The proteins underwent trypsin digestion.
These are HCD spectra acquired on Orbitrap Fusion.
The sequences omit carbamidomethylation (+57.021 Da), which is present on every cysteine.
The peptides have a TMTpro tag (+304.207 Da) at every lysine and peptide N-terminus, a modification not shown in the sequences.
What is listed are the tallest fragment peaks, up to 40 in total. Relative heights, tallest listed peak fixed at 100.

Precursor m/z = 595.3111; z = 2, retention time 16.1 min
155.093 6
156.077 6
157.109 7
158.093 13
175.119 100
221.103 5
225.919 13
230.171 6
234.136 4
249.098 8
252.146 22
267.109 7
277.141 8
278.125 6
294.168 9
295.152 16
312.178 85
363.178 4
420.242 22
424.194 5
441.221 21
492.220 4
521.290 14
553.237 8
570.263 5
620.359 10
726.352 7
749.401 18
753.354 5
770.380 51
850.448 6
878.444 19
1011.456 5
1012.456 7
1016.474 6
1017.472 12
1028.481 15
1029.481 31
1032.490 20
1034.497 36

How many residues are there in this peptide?
It has 7 residues.

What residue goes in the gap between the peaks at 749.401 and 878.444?
The gap comes to 129.043. The residue that fits is glutamate (E), residue mass 129.043.

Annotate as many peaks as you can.
y1-18 at 157.11 | y1-17 at 158.09 | y1 at 175.12 | internal-EH-18 at 249.10 | internal-EH at 267.11 | y2-18 at 294.17 | y2-17 at 295.15 | y2 at 312.18 | b1 at 420.24 | y3-17 at 424.19 | y3 at 441.22 | b2 at 521.29 | y4-17 at 553.24 | y4 at 570.26 | b3 at 620.36 | b4 at 749.40 | y6-17 at 753.35 | y6 at 770.38 | a5 at 850.45 | b5 at 878.44

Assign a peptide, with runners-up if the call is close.
DTVEEHR
P(correct): 0.99